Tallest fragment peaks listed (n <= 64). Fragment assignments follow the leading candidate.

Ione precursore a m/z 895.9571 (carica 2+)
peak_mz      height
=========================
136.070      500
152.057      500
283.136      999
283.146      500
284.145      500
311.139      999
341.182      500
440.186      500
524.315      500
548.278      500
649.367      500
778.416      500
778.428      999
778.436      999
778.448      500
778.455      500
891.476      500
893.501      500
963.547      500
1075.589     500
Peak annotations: 283.146 -> a_2, 311.139 -> b_2, 440.186 -> b_3, 778.428 -> y_7
Likeliest peptide: YFEVIM[Oxidation]VDPAHNAIR
Match probability: 60%
Neutral mass: 1789.900 Da

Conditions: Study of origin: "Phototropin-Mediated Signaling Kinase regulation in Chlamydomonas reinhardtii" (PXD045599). The origin of the sample is Chlamydomonas reinhardtii. Protease: trypsin. Acquisition was done on TripleTOF 5600.